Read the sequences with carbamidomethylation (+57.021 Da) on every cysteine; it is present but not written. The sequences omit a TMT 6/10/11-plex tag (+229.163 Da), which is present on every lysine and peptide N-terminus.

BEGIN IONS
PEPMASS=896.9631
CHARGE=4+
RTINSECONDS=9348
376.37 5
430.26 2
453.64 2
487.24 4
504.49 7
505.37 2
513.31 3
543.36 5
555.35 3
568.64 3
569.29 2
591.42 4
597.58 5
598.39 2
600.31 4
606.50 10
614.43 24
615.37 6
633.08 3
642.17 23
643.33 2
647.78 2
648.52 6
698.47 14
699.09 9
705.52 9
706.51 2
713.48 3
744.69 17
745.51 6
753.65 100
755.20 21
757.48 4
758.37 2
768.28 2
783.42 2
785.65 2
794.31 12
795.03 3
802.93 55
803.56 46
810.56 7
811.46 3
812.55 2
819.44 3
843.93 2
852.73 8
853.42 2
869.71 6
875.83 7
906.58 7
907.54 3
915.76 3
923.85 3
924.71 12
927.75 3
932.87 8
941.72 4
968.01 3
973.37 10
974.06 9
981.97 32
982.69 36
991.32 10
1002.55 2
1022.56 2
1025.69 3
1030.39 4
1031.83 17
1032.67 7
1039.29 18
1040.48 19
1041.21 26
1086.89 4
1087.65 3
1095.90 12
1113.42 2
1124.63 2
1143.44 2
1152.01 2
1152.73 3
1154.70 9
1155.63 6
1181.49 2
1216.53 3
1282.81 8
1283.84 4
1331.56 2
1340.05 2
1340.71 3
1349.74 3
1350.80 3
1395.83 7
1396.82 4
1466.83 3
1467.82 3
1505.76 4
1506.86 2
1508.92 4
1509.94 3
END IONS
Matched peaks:
* 376.37 = y1 +K
* 504.49 = y2 +Q
* 591.42 = y3 +S
* 648.52 = y4 +G
* 705.52 = y5 +G
* 819.44 = y6 +N
* 1505.76 = y12
* 753.65 = y12++
* 802.93 = y13++ +V
* 852.73 = y14++ +V
* 981.97 = y17++ +NGS
* 1039.29 = y18++ +D
* 1095.90 = y19++ +L
* 543.36 = b3 +AEL
* 614.43 = b4 +A
* 810.56 = b6 +PV
* 1025.69 = b8 +NT
* 1154.70 = b9 +E
* 606.50 = b10++ +G
* 1282.81 = b11 +A
* 642.17 = b11++
* 1395.83 = b12 +L
* 698.47 = b12++
* 1508.92 = b13 +L
* 755.20 = b13++
* 869.71 = b15++ +DN
* 941.72 = b17++ +GS
* 991.32 = b18++ +V
* 1040.48 = b19++ +V
* 932.87 = b17-H2O++
* 1031.83 = b19-H2O++
* 924.71 = b7 or y16++
* 505.37 = y2 isotope
* 615.37 = b4 isotope
* 706.51 = y5 isotope
* 811.46 = b6 isotope
* 1155.63 = b9 isotope
* 1396.82 = b12 isotope
* 1506.86 = y12 isotope
* 1509.94 = b13 isotope
Matches:
  AELAPVNTEGALLDNGSVVPNCDISNGGSQK, probability 0.99
Elemental formula: C145[13C]8H252N40[15N]2O54S
Monoisotopic mass: 3583.8194 Da
Mass error: +1.1 ppm
Bonds covered: 20 of 30
Order not fixed by the main ion series: A1-L3, P5-V6, N7-T8, G16-S17, P20-S25

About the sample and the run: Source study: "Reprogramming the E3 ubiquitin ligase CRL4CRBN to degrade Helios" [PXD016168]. The biological source of the sample is Homo sapiens. Sample details: run type: fraction series; strain: Jurkat; material: cells; health: T-cell acute lymphoblastic leukemia cell line; time: 4 hours; tmt channels: vehicle (DMSO) x3, ALV1 1 µM, ALV2 1 µM; fraction: 11. Digestion protease: trypsin. Note that the data were acquired on Orbitrap Fusion Lumos with CID fragmentation. Fragments were measured at unit resolution, so match them within 0.5 m/z.